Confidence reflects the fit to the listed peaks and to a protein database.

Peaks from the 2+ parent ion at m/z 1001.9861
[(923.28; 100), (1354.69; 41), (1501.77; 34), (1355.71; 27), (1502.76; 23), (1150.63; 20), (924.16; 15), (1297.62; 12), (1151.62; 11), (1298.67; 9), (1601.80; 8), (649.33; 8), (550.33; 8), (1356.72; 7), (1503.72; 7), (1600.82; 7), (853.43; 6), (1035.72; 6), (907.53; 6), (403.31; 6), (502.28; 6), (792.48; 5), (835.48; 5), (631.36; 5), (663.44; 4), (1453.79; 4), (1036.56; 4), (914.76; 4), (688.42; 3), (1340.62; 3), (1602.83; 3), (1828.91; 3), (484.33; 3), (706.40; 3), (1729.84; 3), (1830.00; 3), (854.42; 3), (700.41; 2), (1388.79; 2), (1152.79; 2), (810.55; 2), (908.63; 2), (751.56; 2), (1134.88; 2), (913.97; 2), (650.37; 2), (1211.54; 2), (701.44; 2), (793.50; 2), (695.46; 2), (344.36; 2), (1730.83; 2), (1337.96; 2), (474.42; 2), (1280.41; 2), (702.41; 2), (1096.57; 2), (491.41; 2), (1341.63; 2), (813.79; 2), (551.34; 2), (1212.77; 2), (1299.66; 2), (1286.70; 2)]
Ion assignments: {"484.33": "b5-H2O", "502.28": "b5", "550.33": "y4", "551.34": "y4+i", "631.36": "b6-H2O", "663.44": "y5", "688.42": "b7-H2O", "706.40": "b7", "751.56": "y12(2+)", "792.48": "y6", "793.50": "y6+i", "835.48": "b8-H2O", "853.43": "b8", "854.42": "b8+i", "907.53": "y7", "908.63": "y7+i", "913.97": "y15-H2O(2+)", "923.28": "y15(2+)", "1035.72": "y8", "1036.56": "y8+i", "1096.57": "b10", "1150.63": "y9", "1151.62": "y9+i", "1211.54": "b11", "1297.62": "y10", "1298.67": "y10+i", "1340.62": "b12", "1341.63": "b12+i", "1354.69": "y11", "1355.71": "y11+i", "1453.79": "b13", "1501.77": "y12", "1502.76": "y12+i", "1828.91": "b16", "1830.00": "b16+i"}
Proposed peptide: ASPFVFGFDQDELFEVR
P(correct): 99%
Bonds covered: 11 of 16; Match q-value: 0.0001; Taxon: Bdellovibrio bacteriovorus

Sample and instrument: Sample conditions: organism: Bdellovibrio bacteriovorus; material: cells; extract: sucrose gradient top fraction (soluble cytosolic proteins); method: LTQ Orbitrap Velos, CID, 120 min stepped gradient. Digestion was done with trypsin. Precursor fragmentation: CID. Fragments were measured at unit resolution, so match them within 0.5 m/z.